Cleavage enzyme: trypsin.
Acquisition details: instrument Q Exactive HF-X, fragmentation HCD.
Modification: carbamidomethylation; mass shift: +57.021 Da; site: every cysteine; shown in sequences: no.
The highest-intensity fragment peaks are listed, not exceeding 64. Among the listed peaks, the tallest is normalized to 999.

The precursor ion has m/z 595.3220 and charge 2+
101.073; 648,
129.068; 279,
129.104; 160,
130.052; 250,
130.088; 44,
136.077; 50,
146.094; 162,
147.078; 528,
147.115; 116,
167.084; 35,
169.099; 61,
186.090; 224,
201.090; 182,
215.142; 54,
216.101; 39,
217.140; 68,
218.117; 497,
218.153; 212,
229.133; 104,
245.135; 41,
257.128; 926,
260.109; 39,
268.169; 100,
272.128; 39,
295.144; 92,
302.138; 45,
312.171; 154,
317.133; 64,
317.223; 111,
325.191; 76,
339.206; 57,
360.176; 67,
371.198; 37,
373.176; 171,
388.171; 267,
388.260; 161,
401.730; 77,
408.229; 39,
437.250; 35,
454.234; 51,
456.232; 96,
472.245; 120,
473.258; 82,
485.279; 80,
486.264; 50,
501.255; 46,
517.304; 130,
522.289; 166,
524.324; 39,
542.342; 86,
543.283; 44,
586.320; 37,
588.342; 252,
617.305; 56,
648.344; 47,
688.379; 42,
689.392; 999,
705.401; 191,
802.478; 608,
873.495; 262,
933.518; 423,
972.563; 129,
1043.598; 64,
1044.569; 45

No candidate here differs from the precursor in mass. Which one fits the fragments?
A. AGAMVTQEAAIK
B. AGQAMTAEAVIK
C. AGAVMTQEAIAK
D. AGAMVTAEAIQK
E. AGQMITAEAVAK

E
b and y ions with a match: 2 for A, 4 for B, 3 for C, 4 for D and 13 for E.

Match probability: 99%
Peak labels: y1 = 147.115, y2 = 218.153, y3 = 317.223, y4 = 388.260, y5 = 517.304, y6 = 588.342, y7 = 689.392, y8 = 802.478, y9 = 933.518, b2 = 129.068, b3 = 257.128, b4 = 388.171, b5 = 501.255, y1-H2O = 129.104, y1-NH3 = 130.088, y10-H2O^2 = 522.289, a2 = 101.073, a3 = 229.133, a4 = 360.176, a5 = 473.258, p-H2O^2 = 586.320, internal GQ = 186.090, internal AE = 201.090, internal IT = 215.142, internal MI-CO = 217.140, internal MI = 245.135, internal QM = 260.109, internal AEA = 272.128, internal TAE = 302.138, internal GQM = 317.133, internal AEAV = 371.198, internal TAEA = 373.176
Another precursor seems to contribute: KQVSVYPAVAQ (2+), giving y1 = 147.078, y2 = 218.117, y5 = 485.279, y6 = 648.344, b6 = 705.401, b8 = 873.495, b9 = 972.563, b10 = 1043.598